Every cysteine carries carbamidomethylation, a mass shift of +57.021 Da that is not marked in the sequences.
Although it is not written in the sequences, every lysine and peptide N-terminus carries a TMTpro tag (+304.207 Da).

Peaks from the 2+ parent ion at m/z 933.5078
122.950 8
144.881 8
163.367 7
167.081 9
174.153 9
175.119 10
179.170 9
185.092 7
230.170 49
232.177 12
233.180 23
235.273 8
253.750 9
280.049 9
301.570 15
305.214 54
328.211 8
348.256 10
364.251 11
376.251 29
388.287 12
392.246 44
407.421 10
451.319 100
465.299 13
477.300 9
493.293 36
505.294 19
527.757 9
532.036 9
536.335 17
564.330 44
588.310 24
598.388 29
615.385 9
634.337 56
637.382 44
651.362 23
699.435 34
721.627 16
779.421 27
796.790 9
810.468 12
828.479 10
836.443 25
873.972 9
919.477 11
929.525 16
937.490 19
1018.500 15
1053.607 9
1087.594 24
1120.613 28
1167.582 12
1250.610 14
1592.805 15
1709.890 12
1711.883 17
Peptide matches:
* STASQGTTETFK (firm, 99%)
Theoretical neutral mass: 1865.0028 Da
Mass error: -0.9 ppm
Matched intensity: 50%
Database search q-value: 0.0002
From protein: NAC alpha domain containing (Nacad, A0ABK0L8A8)
Residues: 1210-1221
Protein's organism: Rattus norvegicus
Neutral mass: 1865.001 Da
Stretches of unproven order: none
Peak identities:
122.950 8 n/a
144.881 8 n/a
163.367 7 n/a
167.081 9 n/a
174.153 9 n/a
175.119 10 n/a
179.170 9 n/a
185.092 7 n/a
230.170 49 n/a
232.177 12 n/a
233.180 23 n/a
235.273 8 n/a
253.750 9 n/a
280.049 9 n/a
301.570 15 n/a
305.214 54 intact tag
328.211 8 n/a
348.256 10 n/a
364.251 11 a1
376.251 29 n/a
388.287 12 n/a
392.246 44 b1
407.421 10 n/a
451.319 100 y1
465.299 13 a2
477.300 9 n/a
493.293 36 b2
505.294 19 n/a
527.757 9 n/a
532.036 9 n/a
536.335 17 a3
564.330 44 b3
588.310 24 n/a
598.388 29 y2
615.385 9 n/a
634.337 56 n/a
637.382 44 n/a
651.362 23 b4
699.435 34 y3
721.627 16 n/a
779.421 27 b5
796.790 9 n/a
810.468 12 y4-18
828.479 10 y4
836.443 25 b6
873.972 9 n/a
919.477 11 b7-18
929.525 16 y5
937.490 19 b7
1018.500 15 n/a
1053.607 9 n/a
1087.594 24 y7
1120.613 28 n/a
1167.582 12 b9
1250.610 14 b10-18
1592.805 15 n/a
1709.890 12 n/a
1711.883 17 n/a

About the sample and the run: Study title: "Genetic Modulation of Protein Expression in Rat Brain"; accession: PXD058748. Sample source (organism): Rattus norvegicus. Sample details: material: whole brain. Proteolysis: trypsin. Measured on Orbitrap Fusion (HCD).